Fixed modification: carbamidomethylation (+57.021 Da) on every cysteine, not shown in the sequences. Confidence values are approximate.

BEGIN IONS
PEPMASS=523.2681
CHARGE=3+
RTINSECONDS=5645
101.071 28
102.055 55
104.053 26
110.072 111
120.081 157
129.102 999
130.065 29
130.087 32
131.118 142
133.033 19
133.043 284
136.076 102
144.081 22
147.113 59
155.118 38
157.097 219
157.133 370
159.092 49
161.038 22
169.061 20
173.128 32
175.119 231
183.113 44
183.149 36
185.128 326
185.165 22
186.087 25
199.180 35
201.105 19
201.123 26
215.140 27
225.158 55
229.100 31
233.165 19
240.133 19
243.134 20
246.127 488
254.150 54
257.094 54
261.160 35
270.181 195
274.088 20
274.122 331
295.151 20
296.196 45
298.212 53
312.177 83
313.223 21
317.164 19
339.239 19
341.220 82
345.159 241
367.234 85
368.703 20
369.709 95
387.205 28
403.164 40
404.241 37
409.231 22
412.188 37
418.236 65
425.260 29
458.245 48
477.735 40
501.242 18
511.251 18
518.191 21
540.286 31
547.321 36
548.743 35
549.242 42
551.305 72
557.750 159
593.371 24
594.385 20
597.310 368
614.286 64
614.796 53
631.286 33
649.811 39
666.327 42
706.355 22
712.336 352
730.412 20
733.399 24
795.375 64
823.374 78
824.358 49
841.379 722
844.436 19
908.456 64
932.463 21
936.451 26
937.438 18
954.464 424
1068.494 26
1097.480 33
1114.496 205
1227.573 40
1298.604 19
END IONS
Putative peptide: GVIALCIEDGS[+27.9949]IHR
How sure: high, 90%
Modifications: formylation on S11 | Calculated mass: 1566.7824 Da | Precursor error: +0.0 ppm | Share of listed intensity explained: 75% | Order not fixed by the main ion series: G1-V2
Peak identities:
102.06: imm. E
110.07: imm. H
129.10: a2
133.04: imm. C(cam)
157.10: b2
157.13: int IA-CO
175.12: y1
185.13: int IA
215.14: int IE-CO
243.13: int IE
246.13: int LC-CO
270.18: b3
274.12: int LC
295.15: y2-NH3
298.21: int IAL
312.18: y2
313.22: a4
341.22: b4
345.16: int ALC
387.21: int LCI
403.16: int CIE
412.19: y7-H2O++
425.26: y3
458.25: int IALC
477.74: y8++
518.19: int CIED
540.29: y4
548.74: y9-H2O++
549.24: y9-NH3++
557.75: y9++
597.31: y5
649.81: y11++
706.36: y12++
712.34: y6
823.37: y7-H2O
824.36: y7-NH3
841.38: y7
936.45: y8-H2O
937.44: y8-NH3
954.46: y8
1114.50: y9
1227.57: y10
1298.60: y11

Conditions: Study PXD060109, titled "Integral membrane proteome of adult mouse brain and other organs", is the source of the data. Taxon: Mus musculus. The sample: genotype: wild type; material: heart; extract: integral membrane fraction (carbonate-extracted); time: adult. Digestion enzyme: trypsin.